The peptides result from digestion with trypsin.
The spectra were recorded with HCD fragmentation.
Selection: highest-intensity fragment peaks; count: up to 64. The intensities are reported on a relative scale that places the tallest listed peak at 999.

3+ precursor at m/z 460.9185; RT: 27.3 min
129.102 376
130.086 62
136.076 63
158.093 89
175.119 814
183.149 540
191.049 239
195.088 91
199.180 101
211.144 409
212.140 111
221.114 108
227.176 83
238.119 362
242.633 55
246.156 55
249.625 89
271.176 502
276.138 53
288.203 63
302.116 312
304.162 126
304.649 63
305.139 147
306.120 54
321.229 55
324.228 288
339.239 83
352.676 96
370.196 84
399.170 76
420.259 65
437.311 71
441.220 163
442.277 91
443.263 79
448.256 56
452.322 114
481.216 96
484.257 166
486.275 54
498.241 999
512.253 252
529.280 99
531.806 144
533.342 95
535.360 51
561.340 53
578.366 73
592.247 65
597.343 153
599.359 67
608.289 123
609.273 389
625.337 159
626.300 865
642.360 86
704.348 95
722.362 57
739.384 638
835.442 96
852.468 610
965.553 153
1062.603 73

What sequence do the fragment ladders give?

Precursor m/z 460.9185, charge 3+, neutral mass 1379.734 Da.

In the y series, reading runs from the C-terminus and begins at water plus a proton (19.018):
y1 175.119: +156.101 = R
y2 304.162: +129.043 = E
y3 441.220: +137.058 = H
y4 498.241: +57.021 = G
y5 626.300: +128.059 = Q
y6 739.384: +113.084 = L/I
y7 852.468: +113.084 = L/I
y8 965.553: +113.085 = L/I
y9 1062.603: +97.050 = P
Intact peptide (MH+) less the final y ion: 318.14 = a gap of unknown composition

The b ladder begins at 1.007 (a proton) and is read from the N-terminus:
b1 191.049: +190.042 = M(+15.99) with the terminal +43.01
b? 529.280: +338.231 = a gap of unknown composition
b? 642.360: +113.080 = L/I

From b 191.049, y 1062.603 and the neutral mass: 128.10 = K

Spectrum assigned to (carb)-M(ox)KPILLQGHER (calc. 1379.734 Da). The mass differences alone cannot distinguish L from I.

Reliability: confident
Labelled peaks: 158.093 is y1-NH3+ | 175.119 is y1+ | 183.149 is int PI-CO | 191.049 is b1+ | 195.088 is int GH | 199.180 is int IL-CO | 211.144 is int PI | 221.114 is y3++ | 227.176 is int IL | 249.625 is y4++ | 302.116 is b2-NH3+ | 304.162 is y2+ | 304.649 is y5-H2O++ | 305.139 is y5-NH3++ | 324.228 is int PIL | 339.239 is int KPI | 370.196 is y6++ | 399.170 is b3-NH3+ | 437.311 is int PILL | 441.220 is y3+ | 452.322 is int KPIL | 481.216 is y4-NH3+ | 498.241 is y4+ | 512.253 is b4-NH3+ | 529.280 is b4+ | 531.806 is y9++ | 578.366 is b5-CH4SO+ | 608.289 is y5-H2O+ | 609.273 is y5-NH3+ | 625.337 is b5-NH3+ | 626.300 is y5+ | 642.360 is b5+ | 722.362 is y6-NH3+ | 739.384 is y6+ | 835.442 is y7-NH3+ | 852.468 is y7+ | 965.553 is y8+ | 1062.603 is y9+